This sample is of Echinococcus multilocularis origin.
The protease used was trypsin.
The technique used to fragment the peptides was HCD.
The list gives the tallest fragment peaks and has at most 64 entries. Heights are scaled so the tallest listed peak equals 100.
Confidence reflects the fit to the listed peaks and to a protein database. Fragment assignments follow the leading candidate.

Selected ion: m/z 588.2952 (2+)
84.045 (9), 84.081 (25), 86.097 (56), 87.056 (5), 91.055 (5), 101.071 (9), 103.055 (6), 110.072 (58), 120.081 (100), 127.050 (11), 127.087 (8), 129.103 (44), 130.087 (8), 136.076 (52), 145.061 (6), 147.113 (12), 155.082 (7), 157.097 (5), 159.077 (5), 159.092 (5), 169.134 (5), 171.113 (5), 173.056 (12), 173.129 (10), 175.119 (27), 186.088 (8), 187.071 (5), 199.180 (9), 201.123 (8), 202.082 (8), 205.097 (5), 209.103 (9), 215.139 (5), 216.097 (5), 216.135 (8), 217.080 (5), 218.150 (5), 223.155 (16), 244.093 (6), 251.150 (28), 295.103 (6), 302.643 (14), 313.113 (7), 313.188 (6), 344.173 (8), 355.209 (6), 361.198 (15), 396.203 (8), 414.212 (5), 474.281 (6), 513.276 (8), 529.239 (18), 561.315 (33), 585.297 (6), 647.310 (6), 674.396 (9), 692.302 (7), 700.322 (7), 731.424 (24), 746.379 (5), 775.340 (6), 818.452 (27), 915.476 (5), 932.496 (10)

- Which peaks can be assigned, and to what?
  175.119 y1 +R; 361.198 y2 +W; 474.281 y3 +I; 561.315 y4 +S; 674.396 y5 +L; 731.424 y6 +G; 818.452 y7 +S; 932.496 y8 +N; 173.056 b2 +GD; 244.093 b3 +A; 344.173 y2-NH3; 915.476 y8-NH3; 145.061 a2; 216.097 a3; 86.097 immonium L/I; 87.056 immonium N; 159.092 immonium W

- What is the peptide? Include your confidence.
  GDANSGLSIWR, almost certain, 99%

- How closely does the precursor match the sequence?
  The calculated m/z comes out at 588.2938, for an error of +2.3 ppm.